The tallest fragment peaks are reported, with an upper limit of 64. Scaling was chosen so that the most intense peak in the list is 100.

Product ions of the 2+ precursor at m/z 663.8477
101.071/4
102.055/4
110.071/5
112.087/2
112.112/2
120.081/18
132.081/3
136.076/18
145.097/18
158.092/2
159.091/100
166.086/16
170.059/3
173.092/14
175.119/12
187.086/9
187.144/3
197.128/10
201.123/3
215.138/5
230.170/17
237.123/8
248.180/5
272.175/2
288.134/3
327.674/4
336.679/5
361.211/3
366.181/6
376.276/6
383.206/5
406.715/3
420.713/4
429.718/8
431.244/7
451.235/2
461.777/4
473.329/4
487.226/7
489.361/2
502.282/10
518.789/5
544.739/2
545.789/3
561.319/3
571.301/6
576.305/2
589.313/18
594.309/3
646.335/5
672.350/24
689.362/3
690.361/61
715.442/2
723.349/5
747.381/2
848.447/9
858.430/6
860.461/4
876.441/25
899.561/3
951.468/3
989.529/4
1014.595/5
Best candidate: [TMT6plex]-GGSASTWLTAF [confident]
Formula: C58[13C]4H92N13[15N]O18; Calculated monoisotopic mass: 1325.6819 Da; Precursor error: -0.8 ppm; Matched intensity: 68%; Bonds covered: 8 of 10; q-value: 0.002; From protein: Complement component 5 (C5, A0A0F6QMJ3); Protein positions: 1071-1081; Cleavage: one end was not made by the enzyme; Stretches of unproven order: G1-S3
Assigned peaks: y1+ = 166.086 | y2+ = 237.123 | b3+ = 431.244 | b4+ = 502.282 | b5+ = 589.313 | b6+ = 690.361 | b7+ = 876.441 | b8+ = 989.529 | b5-H2O+ = 571.301 | b6-H2O+ = 672.350 | b7-H2O+ = 858.430 | a5+ = 561.319 | a7+ = 848.447 | internal-TA-CO = 145.097 | internal-TA = 173.092 | internal-LT-CO = 187.144 | internal-LT-H2O = 197.128 | internal-LT = 215.138 | internal-TW = 288.134 | F immonium = 120.081 | W immonium = 159.091 | tag ion = 230.170

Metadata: The material is from Bos taurus. The sample: material: serum; time: 12-24 h after calving; mixed groups: retained placenta and physiologic puerperium samples plus pooled internal standard. The peptides result from digestion with trypsin. Tandem mass spectra were obtained on Q Exactive.